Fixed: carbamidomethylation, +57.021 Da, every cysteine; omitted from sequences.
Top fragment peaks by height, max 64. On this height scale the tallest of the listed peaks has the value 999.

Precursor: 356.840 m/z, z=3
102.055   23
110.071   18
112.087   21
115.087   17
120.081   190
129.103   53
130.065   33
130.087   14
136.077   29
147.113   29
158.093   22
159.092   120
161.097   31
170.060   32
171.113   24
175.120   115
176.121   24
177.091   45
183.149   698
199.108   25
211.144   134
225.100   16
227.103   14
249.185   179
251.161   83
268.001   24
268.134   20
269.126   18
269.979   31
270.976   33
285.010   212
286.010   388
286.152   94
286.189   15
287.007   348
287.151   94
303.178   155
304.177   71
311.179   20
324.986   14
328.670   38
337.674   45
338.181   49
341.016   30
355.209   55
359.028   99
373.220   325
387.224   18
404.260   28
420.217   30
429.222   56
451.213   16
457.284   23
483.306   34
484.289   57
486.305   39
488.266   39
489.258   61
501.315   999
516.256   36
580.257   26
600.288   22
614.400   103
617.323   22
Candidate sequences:
1. FRM(ox)EWQR (confidence 99%)
Mods: oxidation on M3
Formula: C47H69N15O12S
Calculated mass: 1067.4971 Da
Intensity explained: 19%
Bond coverage: 5 of 6
Protein: Lipoprotein (VC_0688, Q9KU41)
Protein positions: 100-106
Order not fixed by the main ion series: F1-R2
Peak identities: 102.055 is Imm-E | 112.087 is Imm-R-NH3 | 120.081 is Imm-F | 158.093 is y(1)-NH3+ | 159.092 is Imm-W | 175.120 is y(1)+ | 176.121 is y(1)+ 13C | 286.152 is y(2)-NH3+ | 287.151 is b(2)-NH3+ | 303.178 is y(2)+ | 304.177 is b(2)+ | 451.213 is b(3)+ | 489.258 is y(3)+ | 516.256 is b(4)-CH4SO+ | 580.257 is b(4)+ | 600.288 is y(4)-H2O+

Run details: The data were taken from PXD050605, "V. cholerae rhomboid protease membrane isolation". Sampled organism(s): Vibrio cholerae O1 biovar El Tor str. N16961. Experimental condition: strain: N16961; material: membrane fraction; fraction: gel band 10. Protease used: trypsin. Analysis was carried out on Orbitrap Fusion Lumos.